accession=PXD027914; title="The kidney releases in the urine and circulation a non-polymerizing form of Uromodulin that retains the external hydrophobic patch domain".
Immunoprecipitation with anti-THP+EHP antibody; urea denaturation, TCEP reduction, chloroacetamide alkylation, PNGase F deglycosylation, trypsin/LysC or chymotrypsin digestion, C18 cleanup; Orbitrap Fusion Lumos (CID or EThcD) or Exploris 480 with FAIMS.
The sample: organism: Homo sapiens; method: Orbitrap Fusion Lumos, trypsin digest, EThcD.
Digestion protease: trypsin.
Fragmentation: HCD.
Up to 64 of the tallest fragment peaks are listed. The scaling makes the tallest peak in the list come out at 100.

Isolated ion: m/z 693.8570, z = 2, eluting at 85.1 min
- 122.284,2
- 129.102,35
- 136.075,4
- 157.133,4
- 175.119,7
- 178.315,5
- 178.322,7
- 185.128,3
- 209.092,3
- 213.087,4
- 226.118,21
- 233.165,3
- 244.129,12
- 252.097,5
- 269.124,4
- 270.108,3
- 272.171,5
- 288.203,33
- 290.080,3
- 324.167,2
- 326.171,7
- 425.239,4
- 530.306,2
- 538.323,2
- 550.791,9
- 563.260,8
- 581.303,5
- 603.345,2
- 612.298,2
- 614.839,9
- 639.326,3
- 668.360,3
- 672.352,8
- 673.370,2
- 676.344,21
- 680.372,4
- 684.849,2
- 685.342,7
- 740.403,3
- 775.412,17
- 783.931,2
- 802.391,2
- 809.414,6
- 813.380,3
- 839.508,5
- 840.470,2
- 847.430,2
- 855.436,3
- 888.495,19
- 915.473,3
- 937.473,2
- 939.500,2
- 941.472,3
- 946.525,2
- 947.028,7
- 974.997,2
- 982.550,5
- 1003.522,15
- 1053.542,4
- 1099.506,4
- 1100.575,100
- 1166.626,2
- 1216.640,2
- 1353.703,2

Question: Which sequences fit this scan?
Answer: [+43.0058]-DKPDLVIC[+57.0215]DLR
P(correct): 0.85
Not ruled out: none close

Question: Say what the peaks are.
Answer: 175.119 y1; 288.203 y2; 563.260 y4; 676.344 y5; 775.412 y6; 888.495 y7; 1003.522 y8; 1100.575 y9; 550.791 y9^2+; 614.839 y10^2+; 612.298 b5; 1099.506 b9; 269.124 b2-H2O; 270.108 b2-NH3; 684.849 prec-H2O^2+; 685.342 prec-NH3^2+; 213.087 internal-PD; 326.171 internal-PDL; 425.239 internal-PDLV; 538.323 internal-PDLVI

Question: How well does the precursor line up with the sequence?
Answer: Using the theoretical m/z of 693.8559, one obtains an error of +1.5 ppm.